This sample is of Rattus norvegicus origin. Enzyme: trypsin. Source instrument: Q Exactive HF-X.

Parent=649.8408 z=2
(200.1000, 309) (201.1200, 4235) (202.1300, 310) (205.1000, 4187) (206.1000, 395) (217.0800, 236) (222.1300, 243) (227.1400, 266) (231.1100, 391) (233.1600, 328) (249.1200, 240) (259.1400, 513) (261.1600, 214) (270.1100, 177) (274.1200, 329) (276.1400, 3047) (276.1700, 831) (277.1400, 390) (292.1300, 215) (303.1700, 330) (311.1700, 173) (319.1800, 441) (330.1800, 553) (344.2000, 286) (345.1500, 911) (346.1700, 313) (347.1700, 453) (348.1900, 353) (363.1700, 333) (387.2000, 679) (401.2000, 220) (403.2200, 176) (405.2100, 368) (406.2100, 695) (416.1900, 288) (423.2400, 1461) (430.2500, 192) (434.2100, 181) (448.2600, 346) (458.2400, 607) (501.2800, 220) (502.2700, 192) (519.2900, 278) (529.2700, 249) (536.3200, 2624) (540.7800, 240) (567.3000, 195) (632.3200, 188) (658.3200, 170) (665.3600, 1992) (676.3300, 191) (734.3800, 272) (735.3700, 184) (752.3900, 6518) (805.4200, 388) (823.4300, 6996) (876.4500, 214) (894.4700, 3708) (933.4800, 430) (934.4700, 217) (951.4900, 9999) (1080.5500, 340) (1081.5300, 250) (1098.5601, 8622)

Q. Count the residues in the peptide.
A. Number of residues: 12.

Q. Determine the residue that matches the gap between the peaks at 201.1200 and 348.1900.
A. The step is 147.0700; phenylalanine (F) has residue mass 147.0684 and matches it.

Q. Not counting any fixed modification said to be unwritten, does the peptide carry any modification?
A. No, nothing to report.

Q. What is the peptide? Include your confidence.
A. SIFGAASELFTR [99%]

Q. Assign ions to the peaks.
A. 201.1200 (b2) | 217.0800 (int. SE) | 259.1400 (y2-NH3) | 261.1600 (int. IF) | 276.1700 (y2) | 330.1800 (b3-H2O) | 347.1700 (int. FGAA) | 348.1900 (b3) | 387.2000 (b4-H2O) | 401.2000 (int. ASEL) | 403.2200 (y7-H2O++) | 405.2100 (b4) | 406.2100 (y3-NH3) | 423.2400 (y3) | 458.2400 (b5-H2O) | 519.2900 (y4-NH3) | 529.2700 (b6-H2O) | 536.3200 (y4) | 540.7800 (y10-H2O++) | 665.3600 (y5) | 734.3800 (y6-H2O) | 735.3700 (y6-NH3) | 752.3900 (y6) | 805.4200 (y7-H2O) | 823.4300 (y7) | 876.4500 (b9) | 894.4700 (y8) | 933.4800 (y9-H2O) | 934.4700 (y9-NH3) | 951.4900 (y9) | 1080.5500 (y10-H2O) | 1081.5300 (y10-NH3) | 1098.5601 (y10)